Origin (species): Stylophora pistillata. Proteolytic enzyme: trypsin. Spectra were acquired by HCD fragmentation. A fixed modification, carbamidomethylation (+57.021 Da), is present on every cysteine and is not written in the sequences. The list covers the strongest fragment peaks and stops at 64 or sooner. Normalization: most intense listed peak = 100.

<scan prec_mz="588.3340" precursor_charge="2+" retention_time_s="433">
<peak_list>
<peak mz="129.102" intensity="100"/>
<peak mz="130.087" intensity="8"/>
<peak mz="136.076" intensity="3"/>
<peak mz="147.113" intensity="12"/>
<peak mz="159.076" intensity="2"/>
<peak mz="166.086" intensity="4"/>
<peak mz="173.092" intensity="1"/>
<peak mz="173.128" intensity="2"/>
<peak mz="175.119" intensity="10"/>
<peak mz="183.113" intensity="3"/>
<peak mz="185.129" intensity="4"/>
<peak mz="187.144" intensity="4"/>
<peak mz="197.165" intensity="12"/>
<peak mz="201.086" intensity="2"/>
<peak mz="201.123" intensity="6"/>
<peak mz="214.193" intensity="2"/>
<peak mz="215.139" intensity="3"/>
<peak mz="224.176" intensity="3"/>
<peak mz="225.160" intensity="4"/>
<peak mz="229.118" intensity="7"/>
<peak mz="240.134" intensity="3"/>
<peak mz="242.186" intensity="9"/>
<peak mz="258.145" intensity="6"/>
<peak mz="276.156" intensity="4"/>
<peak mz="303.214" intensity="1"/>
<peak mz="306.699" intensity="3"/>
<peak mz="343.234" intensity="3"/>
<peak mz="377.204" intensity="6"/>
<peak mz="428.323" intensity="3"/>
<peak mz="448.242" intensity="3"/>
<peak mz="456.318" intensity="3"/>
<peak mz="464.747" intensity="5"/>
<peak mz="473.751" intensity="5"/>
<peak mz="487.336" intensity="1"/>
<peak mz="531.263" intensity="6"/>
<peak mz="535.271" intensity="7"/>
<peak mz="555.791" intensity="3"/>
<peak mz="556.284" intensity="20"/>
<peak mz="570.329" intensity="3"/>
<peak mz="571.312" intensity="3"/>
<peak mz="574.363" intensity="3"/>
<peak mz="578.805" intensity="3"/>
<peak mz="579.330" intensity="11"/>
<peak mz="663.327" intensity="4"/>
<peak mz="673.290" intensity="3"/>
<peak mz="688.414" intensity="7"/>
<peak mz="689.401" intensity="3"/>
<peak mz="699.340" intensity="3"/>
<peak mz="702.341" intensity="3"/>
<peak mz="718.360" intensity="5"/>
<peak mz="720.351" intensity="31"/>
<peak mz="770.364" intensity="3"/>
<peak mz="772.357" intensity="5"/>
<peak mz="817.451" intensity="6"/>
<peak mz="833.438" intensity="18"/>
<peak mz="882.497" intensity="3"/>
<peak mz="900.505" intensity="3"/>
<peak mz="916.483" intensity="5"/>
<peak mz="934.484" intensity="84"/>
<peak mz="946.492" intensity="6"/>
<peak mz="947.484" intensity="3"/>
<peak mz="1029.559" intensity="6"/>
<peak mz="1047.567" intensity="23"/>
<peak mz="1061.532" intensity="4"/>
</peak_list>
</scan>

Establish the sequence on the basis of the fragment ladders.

For the precursor at m/z 588.3340 in charge state 2+, the neutral mass is 1174.653 Da.

y ladder, starting at 19.018 for water plus a proton, read from the C-terminus:
y1 147.113: +128.095 = K
y2 276.156: +129.043 = E
y3 377.204: +101.048 = T
y4 448.242: +71.038 = A
y5 535.271: +87.029 = S
y6 663.327: +128.056 = Q
y7 720.351: +57.024 = G
y8 833.438: +113.087 = L/I
y9 934.484: +101.046 = T
y10 1047.567: +113.083 = L/I
Going from the last y ion to the whole peptide (MH+): 128.09 = K

b series from the N-terminal end, starting value H+ (1.007):
b2 242.186: +241.179 = a gap that fits K + L/I (order open)
b3 343.234: +101.048 = T
b4 456.318: +113.084 = L/I
b 1029.559: +573.241 = a gap of unknown composition
Interval from the last b ion to the full peptide (MH+ less H2O): 128.09 = K

Record: peptide KITIGQSATEK, matched; mass 1174.656 Da, calculated. Caveat: nothing in these steps tells L from I.

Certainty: near certain
Peaks accounted for:
  147.113 y1
  276.156 y2
  377.204 y3
  448.242 y4
  535.271 y5
  663.327 y6
  720.351 y7
  833.438 y8
  934.484 y9
  1047.567 y10
  242.186 b2
  343.234 b3
  456.318 b4
  1029.559 b10
  129.102 y1-18
  130.087 y1-17
  258.145 y2-18
  702.341 y7-18
  916.483 y9-18
  224.176 b2-18
  225.160 b2-17
  882.497 b9-18
  214.193 a2
  428.323 a4
  579.330 p-18^2+
  159.076 int(SA)
  173.092 int(AT)
  187.144 int(IT-28)
  215.139 int(IT)